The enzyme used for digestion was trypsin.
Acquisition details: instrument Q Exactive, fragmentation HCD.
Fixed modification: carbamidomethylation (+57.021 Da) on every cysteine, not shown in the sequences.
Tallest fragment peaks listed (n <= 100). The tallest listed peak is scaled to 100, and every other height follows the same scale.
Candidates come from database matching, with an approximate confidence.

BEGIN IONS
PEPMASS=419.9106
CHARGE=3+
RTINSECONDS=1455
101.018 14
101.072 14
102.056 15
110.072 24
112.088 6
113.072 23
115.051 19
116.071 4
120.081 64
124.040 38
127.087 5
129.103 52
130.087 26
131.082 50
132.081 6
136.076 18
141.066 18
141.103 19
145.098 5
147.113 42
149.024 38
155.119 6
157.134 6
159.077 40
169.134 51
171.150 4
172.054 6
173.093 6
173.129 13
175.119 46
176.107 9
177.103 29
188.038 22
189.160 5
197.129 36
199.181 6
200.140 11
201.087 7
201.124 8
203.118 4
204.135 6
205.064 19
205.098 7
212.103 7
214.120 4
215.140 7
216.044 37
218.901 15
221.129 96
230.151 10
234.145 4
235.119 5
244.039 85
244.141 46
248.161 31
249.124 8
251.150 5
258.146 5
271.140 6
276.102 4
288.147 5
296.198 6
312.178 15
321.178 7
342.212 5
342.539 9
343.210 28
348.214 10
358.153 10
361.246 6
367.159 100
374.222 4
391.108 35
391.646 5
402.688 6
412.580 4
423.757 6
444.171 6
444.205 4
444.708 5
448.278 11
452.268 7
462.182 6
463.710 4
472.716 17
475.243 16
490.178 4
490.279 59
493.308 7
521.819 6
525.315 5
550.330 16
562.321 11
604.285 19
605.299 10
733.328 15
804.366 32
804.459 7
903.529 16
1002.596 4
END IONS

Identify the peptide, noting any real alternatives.
ASPVVK[GG]NSITK (prob. 99%)

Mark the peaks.
ion	m/z
y2-NH3 2+	116.071
y1-H2O	129.103
y1-NH3	130.087
a2	131.082
b2-H2O	141.066
y1	147.113
b2	159.077
y2-H2O	230.151
y2	248.161
y3	361.246
y4	448.278
y7 2+	452.268
y9 2+	550.330
y5	562.321
y6	804.459
y7	903.529
y8	1002.596

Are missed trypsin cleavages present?
None present.